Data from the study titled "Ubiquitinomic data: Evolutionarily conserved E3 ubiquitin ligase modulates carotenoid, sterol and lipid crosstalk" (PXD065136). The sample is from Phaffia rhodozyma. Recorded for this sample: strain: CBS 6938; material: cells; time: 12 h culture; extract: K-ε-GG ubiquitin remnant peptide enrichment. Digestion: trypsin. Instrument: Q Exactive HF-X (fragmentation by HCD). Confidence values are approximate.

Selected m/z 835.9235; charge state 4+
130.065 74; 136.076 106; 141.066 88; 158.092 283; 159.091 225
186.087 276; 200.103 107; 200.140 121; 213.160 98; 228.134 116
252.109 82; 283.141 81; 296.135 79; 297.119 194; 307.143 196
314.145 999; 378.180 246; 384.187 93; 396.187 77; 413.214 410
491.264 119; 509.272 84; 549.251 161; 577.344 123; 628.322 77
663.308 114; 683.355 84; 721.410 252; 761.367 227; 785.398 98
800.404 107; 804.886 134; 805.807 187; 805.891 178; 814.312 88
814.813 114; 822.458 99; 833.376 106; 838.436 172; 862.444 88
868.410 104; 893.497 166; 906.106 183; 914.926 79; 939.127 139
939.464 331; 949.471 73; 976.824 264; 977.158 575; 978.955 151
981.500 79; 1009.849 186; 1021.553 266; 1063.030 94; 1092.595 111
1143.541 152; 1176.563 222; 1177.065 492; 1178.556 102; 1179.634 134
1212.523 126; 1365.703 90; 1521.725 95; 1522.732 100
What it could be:
#1 NAQVIVLNHPGQIGAGYSPVLDC[Carbamidomethyl]HTAHIAC[Carbamidomethyl]K [0.99]
Modified residues: carbamidomethylation on C23 and carbamidomethylation on C30
Chemical formula: C145H230N44O43S2
Precursor error: +1.3 ppm
Explained intensity: 69%
Order not shown by the fragments: N1-A2, N8-H9, P10-I13, G14-A15, G16-Y17, P19-V20, C23-H24, T25-A26, C30-K31
Assignments: y2 (307.143) | y3 (378.180) | y4 (491.264) | y5 (628.322) | y7 (800.404) | y9 2+ (549.251) | y10 (1212.523) | y11 2+ (663.308) | y13 (1521.725) | y13 2+ (761.367) | y14 2+ (804.886) | y16 2+ (914.926) | y18 2+ (978.955) | y22 2+ (1176.563) | y24 3+ (868.410) | y25 3+ (906.106) | y26 3+ (939.127) | y27 3+ (976.824) | y28 3+ (1009.849) | b2 (186.087) | b3 (314.145) | b4 (413.214) | b3-H2O (296.135) | b3-NH3 (297.119) | b4-NH3 (396.187) | b5-NH3 (509.272) | a2 (158.092) | int AQ (200.103) | int QV-CO (200.140) | int VI (213.160) | int QV (228.134) | int NH (252.109) | int PGQ (283.141) | imm. Y (136.076) | y26 3+ iso1 (939.464) | y27 3+ iso1 (977.158) | y22 2+ iso1 (1177.065) | y13 iso1 (1522.732)